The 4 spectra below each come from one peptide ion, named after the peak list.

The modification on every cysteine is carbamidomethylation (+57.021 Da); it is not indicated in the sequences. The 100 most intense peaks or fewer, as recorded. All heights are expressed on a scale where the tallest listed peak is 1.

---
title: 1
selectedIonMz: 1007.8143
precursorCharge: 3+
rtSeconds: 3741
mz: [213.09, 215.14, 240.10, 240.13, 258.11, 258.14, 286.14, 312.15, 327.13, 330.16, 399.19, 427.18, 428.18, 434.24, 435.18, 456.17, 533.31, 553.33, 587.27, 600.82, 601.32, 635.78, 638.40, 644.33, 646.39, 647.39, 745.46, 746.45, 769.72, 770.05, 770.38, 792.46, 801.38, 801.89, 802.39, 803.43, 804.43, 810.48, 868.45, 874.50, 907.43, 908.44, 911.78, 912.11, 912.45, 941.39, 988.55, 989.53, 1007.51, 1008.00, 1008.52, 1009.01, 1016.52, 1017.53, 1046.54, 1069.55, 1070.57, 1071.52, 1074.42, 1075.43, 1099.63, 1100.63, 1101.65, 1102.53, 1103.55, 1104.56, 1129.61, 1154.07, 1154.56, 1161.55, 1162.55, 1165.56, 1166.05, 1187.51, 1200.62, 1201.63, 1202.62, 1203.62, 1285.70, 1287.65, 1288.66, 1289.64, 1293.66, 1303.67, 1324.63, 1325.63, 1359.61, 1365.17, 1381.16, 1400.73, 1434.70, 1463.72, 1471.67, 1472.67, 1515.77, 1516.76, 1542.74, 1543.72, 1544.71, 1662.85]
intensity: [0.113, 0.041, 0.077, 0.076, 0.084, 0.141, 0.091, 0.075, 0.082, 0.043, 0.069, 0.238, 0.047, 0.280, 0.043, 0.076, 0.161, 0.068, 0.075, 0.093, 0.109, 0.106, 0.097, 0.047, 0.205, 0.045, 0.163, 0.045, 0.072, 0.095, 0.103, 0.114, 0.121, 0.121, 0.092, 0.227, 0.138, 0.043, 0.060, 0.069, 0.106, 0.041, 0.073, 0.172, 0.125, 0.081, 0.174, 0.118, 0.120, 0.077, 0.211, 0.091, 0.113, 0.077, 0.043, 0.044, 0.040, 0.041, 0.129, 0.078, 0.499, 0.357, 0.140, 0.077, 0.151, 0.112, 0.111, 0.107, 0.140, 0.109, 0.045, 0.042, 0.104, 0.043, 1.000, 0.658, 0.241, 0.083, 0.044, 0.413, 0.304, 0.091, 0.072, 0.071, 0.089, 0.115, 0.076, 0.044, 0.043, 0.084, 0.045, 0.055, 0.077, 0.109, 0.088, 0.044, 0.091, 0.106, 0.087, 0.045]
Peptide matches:
  SLEQEDQEDITAFDLSPDNEVLVTASR [99%]
Elemental formula: C127H201N33O52
Bonds covered: 16 of 26
Measured neutral mass: 3020.421 Da
Peak identities: 312.15 b3-H2O | 327.13 int PDN | 330.16 b3 | 434.24 y4 | 456.17 int PDNE | 533.31 y5 | 587.27 b5 | 600.82 y11(2+) | 601.32 y11(2+) isotope | 644.33 y12(2+) | 646.39 y6 | 647.39 y6 isotope | 745.46 y7 | 874.50 y8 | 941.39 b8-H2O | 988.55 y9 | 1074.42 b9 | 1103.55 y10 | 1104.56 y10 isotope | 1187.51 b10 | 1200.62 y11 | 1201.63 y11 isotope | 1202.62 y11 2nd isotope | 1203.62 y11 3rd isotope | 1287.65 y12 | 1288.66 y12 isotope | 1359.61 b12 | 1400.73 y13 | 1515.77 y14 | 1516.76 y14 isotope | 1662.85 y15

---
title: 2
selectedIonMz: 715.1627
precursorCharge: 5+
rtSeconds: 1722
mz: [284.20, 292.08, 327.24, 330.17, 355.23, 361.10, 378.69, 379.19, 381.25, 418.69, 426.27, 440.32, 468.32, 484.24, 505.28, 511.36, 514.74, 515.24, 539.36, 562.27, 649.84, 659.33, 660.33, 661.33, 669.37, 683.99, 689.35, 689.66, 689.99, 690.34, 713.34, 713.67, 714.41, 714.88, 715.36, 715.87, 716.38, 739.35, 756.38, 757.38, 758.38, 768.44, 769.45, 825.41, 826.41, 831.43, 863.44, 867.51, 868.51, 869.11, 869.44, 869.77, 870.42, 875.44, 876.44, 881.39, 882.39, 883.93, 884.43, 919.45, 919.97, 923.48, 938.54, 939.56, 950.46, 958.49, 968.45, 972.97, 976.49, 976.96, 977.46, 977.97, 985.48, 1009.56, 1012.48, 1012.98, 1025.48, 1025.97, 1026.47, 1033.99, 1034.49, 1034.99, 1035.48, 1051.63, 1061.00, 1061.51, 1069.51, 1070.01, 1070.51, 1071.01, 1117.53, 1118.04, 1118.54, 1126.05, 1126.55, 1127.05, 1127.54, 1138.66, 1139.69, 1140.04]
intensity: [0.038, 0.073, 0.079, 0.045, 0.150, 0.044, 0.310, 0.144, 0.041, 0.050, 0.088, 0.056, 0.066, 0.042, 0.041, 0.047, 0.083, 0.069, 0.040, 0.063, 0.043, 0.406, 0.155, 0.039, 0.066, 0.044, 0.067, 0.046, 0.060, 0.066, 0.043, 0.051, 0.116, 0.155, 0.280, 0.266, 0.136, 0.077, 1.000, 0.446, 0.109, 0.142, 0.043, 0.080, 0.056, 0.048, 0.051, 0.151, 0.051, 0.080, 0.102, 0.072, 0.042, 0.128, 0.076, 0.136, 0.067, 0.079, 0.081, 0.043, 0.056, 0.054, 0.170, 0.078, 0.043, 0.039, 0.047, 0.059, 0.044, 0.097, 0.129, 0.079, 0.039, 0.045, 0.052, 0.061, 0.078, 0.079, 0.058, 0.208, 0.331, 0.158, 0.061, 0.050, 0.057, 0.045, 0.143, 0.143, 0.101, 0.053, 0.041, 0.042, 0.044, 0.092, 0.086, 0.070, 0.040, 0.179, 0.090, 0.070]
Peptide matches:
  AGLLLAPGHQGPQRPVKDEPQDGENPNPPNWSR [90%]
Elemental formula: C155H239N49O49
Bonds covered: 8 of 32
Measured neutral mass: 3570.777 Da
Peak identities: 284.20 int GLL | 327.24 a4 | 330.17 y5(2+) | 355.23 b4 | 378.69 y6(2+) | 379.19 y6(2+) isotope | 440.32 a5 | 468.32 b5 | 484.24 y8(2+) | 511.36 a6 | 539.36 b6 | 562.27 y4 | 659.33 y5 | 660.33 y5 isotope | 661.33 y5 2nd isotope | 739.35 y6-NH3 | 756.38 y6 | 757.38 y6 isotope | 758.38 y6 2nd isotope | 869.11 b25(3+) | 869.44 b25(3+) isotope | 869.77 b25(3+) 2nd isotope | 870.42 y7 | 950.46 y8-NH3

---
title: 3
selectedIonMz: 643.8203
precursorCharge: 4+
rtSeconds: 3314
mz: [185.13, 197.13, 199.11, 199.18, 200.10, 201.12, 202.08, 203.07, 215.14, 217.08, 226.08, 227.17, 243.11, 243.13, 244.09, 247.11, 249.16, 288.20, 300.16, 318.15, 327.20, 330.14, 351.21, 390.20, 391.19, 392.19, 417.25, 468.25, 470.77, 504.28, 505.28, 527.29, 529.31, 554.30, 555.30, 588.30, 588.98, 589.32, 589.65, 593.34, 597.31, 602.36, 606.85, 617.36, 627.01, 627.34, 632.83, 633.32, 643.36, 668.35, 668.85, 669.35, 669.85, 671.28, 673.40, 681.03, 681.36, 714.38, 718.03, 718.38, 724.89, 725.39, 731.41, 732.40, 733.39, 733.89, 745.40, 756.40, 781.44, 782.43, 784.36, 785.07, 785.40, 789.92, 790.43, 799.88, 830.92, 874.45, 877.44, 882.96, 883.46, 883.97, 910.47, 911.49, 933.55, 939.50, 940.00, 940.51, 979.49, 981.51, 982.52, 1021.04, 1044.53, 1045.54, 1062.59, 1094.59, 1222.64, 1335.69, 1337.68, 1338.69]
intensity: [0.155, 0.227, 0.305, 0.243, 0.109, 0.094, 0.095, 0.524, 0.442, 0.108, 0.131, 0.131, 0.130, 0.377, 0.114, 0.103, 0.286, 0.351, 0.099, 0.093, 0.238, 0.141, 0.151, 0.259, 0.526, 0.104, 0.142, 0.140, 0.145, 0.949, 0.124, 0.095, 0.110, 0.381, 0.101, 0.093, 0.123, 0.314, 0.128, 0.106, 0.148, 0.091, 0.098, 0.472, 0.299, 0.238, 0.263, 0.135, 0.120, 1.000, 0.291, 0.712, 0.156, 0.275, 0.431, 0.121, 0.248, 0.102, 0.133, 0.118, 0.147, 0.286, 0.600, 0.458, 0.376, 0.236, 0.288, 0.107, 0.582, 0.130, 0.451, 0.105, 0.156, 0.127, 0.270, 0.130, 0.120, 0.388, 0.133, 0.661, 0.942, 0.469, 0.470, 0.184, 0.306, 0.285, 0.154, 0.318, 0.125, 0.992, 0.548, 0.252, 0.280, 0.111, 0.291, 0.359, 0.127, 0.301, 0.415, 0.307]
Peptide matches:
  SDSNQYIGELKDQIAELNHELR [99%]
Elemental formula: C109H174N32O40
Bonds covered: 15 of 21
Measured neutral mass: 2571.252 Da
Peak identities: 203.07 b2 | 288.20 y2 | 300.16 int IGE | 330.14 int SNQ | 417.25 y3 | 554.30 y4 | 555.30 y4 isotope | 588.98 y15(3+) | 668.35 y5 | 669.35 y5 isotope | 681.03 y17(3+) | 681.36 y17(3+) isotope | 733.39 y12(2+) | 733.89 y12(2+) isotope | 781.44 y6 | 782.43 y6 isotope | 874.45 y15-NH3(2+) | 882.96 y15(2+) | 883.46 y15(2+) isotope | 883.97 y15(2+) 2nd isotope | 910.47 y7 | 939.50 y16(2+) | 940.00 y16(2+) isotope | 940.51 y16(2+) 2nd isotope | 981.51 y8 | 1021.04 y17(2+) | 1094.59 y9 | 1222.64 y10 | 1337.68 y11 | 1338.69 y11 isotope

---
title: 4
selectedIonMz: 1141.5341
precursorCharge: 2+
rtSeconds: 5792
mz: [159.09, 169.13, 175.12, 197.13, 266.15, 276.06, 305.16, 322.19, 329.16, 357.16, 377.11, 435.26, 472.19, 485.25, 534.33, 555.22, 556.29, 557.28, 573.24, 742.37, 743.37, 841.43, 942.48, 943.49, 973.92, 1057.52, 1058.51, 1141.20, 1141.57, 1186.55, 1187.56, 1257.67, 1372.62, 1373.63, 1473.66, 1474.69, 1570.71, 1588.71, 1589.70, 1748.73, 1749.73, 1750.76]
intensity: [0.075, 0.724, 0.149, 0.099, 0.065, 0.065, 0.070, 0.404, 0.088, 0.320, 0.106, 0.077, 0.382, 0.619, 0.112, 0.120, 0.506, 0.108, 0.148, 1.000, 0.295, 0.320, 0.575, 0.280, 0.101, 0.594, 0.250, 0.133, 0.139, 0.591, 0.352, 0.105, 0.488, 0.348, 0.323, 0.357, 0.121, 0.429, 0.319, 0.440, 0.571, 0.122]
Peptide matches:
  (-17.03)-QLLPVCDTWEDTVWAYFR [99%]
Elemental formula: C107H148N24O30S
Bonds covered: 14 of 17
Measured neutral mass: 2281.054 Da
Peak identities: 159.09 imm(W) | 175.12 y1 | 197.13 a2 | 276.06 int CD | 305.16 y2-NH3 | 322.19 y2 | 357.16 int PVC | 377.11 int CDT | 435.26 b4 | 472.19 int PVCD | 485.25 y3 | 534.33 b5 | 556.29 y4 | 573.24 int PVCDT | 742.37 y5 | 743.37 y5 isotope | 841.43 y6 | 942.48 y7 | 943.49 y7 isotope | 1057.52 y8 | 1058.51 y8 isotope | 1186.55 y9 | 1187.56 y9 isotope | 1372.62 y10 | 1373.63 y10 isotope | 1473.66 y11 | 1570.71 y12-H2O | 1588.71 y12 | 1589.70 y12 isotope | 1748.73 y13 | 1749.73 y13 isotope

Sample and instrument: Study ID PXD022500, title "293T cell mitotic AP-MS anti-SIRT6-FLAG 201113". The sample material stems from Homo sapiens. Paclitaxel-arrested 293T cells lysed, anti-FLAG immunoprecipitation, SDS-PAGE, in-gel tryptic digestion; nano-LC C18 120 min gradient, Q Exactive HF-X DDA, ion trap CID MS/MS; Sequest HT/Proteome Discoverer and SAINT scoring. Experimental condition: strain: HEK293T; material: cells; treatment: paclitaxel (mitotic arrest); time: mitosis; medium: DMEM with 10% fetal bovine serum; extract: anti-FLAG immunoprecipitation, in-gel digest. Digested with trypsin. For these spectra the fragmentation method was HCD.